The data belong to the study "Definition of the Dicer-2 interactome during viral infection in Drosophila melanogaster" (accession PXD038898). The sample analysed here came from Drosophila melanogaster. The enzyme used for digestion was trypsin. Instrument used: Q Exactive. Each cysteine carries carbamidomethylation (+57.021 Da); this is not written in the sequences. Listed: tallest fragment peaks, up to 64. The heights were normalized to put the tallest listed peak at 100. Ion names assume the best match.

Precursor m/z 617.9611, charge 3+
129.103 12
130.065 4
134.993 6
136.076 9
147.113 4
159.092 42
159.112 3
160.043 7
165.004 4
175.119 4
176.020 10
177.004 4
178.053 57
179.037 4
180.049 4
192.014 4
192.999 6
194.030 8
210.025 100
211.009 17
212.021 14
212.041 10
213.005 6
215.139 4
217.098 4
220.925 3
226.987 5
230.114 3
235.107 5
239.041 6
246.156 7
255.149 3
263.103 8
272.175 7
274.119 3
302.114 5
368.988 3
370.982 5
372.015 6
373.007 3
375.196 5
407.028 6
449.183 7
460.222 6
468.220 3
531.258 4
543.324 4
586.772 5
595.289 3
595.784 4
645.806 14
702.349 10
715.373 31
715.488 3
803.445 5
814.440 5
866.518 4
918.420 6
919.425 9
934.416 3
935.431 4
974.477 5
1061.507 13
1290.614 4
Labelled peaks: 175.119 is y1, 246.156 is y2, 375.196 is y3, 715.373 is y6, 814.440 is y7, 974.477 is y8, 1061.507 is y9, 531.258 is y9^2, 595.289 is y10^2, 1290.614 is y11, 645.806 is y11^2, 702.349 is y12^2, 263.103 is b2, 449.183 is b3, 586.772 is y10-NH3^2, 235.107 is a2, 159.092 is imm(W)
Match: FDWLTQSCVPKDEAR (0.99)
Modifications: only the fixed ones
Monoisotopic mass: 1850.8621 Da
Mass error: -0.4 ppm
Organism: Drosophila melanogaster